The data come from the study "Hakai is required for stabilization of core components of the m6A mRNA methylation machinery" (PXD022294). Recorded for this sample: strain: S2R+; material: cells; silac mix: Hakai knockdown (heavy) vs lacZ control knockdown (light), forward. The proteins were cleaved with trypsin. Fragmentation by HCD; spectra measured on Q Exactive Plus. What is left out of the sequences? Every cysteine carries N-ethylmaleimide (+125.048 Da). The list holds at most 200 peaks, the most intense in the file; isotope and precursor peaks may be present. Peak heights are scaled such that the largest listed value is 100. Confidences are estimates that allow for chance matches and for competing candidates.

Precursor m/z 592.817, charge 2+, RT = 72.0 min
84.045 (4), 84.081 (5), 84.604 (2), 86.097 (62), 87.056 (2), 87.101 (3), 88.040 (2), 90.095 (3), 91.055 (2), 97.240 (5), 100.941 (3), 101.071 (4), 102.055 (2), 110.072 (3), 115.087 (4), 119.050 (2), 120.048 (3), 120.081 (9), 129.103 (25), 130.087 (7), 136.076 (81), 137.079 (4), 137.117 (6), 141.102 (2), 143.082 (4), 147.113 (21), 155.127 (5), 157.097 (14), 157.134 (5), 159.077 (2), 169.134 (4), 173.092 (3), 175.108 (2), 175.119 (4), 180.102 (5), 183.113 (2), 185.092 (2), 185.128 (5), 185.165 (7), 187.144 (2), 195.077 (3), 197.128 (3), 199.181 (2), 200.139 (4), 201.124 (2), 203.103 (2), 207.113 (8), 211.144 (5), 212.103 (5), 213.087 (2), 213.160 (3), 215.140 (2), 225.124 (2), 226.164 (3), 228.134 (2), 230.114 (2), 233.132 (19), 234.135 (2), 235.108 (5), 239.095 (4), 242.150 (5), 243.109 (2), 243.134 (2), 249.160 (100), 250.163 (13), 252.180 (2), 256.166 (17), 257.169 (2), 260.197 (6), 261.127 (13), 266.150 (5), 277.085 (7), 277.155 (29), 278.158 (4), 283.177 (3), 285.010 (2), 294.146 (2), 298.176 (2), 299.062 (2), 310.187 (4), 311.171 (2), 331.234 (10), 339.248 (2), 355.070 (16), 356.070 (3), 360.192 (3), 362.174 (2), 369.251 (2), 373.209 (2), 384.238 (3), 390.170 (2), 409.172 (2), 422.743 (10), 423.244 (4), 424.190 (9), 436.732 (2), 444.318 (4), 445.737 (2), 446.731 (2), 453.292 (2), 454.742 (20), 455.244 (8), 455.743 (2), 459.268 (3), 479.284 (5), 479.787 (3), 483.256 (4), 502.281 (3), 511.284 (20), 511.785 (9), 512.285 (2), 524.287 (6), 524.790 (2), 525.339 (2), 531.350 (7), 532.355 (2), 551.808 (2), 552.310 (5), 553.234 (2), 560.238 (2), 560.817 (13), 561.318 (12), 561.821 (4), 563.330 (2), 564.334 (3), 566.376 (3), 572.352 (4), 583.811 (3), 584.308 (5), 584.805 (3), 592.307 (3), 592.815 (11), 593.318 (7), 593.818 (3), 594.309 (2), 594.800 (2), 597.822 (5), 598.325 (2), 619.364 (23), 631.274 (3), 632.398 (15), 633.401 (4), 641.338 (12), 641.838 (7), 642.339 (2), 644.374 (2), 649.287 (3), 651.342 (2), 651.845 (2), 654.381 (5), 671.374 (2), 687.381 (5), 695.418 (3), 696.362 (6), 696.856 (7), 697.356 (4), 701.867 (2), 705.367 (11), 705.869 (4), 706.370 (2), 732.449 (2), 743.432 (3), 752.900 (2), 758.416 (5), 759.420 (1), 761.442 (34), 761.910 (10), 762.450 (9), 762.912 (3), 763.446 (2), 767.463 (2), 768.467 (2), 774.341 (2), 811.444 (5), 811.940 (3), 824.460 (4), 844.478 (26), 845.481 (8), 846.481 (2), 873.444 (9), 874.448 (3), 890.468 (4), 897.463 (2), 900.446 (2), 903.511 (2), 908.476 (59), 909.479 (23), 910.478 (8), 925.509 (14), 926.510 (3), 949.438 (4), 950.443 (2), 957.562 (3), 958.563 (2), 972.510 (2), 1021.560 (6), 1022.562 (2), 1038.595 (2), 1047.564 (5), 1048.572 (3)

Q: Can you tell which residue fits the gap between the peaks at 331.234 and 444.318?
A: Difference 113.084, in line with leucine or isoleucine (L/I) (residue mass 113.084).

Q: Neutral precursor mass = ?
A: Applying (m/z − 1.00728) × 2 yields 1183.619 Da.

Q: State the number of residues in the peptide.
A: Peptide length = 10 residues.

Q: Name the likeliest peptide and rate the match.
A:
* YLM(ox)ETSLAIK | 0.99

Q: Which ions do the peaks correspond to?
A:
imm. E-H2O	84.045
imm. K-NH3	84.081
imm. L/I	86.097
imm. L/I iso1	87.101
imm. E	102.055
y1-H2O	129.103
y1-NH3	130.087
imm. Y	136.076
imm. Y iso1	137.079
y1	147.113
internal LA-CO	157.134
internal SL-H2O	183.113
internal LA	185.128
internal SL	201.124
internal LM(ox)-CO	233.132
internal LM(ox)-CO iso1	234.135
a2	249.160
a2 iso1	250.163
y2	260.197
internal LM(ox)	261.127
internal M(ox)E	277.085
b2	277.155
b2 iso1	278.158
y3	331.234
b3-CH4SO	360.192
internal TSLA	373.209
internal LM(ox)E	390.170
y8-CH4SO²⁺	422.743
y8-CH4SO²⁺ iso1	423.244
b3	424.190
y4	444.318
y8-H2O²⁺	445.737
y8²⁺	454.742
y8²⁺ iso1	455.244
y8²⁺ iso2	455.743
y9-CH4SO²⁺	479.284
y9-CH4SO²⁺ iso1	479.787
y9-H2O²⁺	502.281
y9²⁺	511.284
y9²⁺ iso1	511.785
y9²⁺ iso2	512.285
y5	531.350
y5 iso1	532.355
b4	553.234
p-CH4SO²⁺	560.817
p-CH4SO²⁺ iso1	561.318
p-CH4SO²⁺ iso2	561.821
p-H2O²⁺	583.811
p-NH3²⁺	584.308
p-NH3²⁺ iso1	584.805
p²⁺	592.815
p²⁺ iso1	593.318
p²⁺ iso2	593.818
y6	632.398
y6 iso1	633.401
y7-H2O	743.432
y7	761.442
y7 iso1	762.450
y7 iso2	763.446
y8-CH4SO	844.478
y8-CH4SO iso1	845.481
y8-CH4SO iso2	846.481
y8-H2O	890.468
y8	908.476
y8 iso1	909.479
y8 iso2	910.478
y9-CH4SO	957.562
y9-CH4SO iso1	958.563
y9	1021.560
y9 iso1	1022.562

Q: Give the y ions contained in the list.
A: y1, y2, y3, y4, y5, y6, y7, y8 and y9.

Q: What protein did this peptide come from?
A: Glutathione synthetase (Gss2, Q86B44), residues 363 to 372; the same sequence is also encoded elsewhere (other genes: 2).

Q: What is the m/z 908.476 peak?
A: m/z 908.476, ion y8, the last 8 residues (METSLAIK), charge 1+.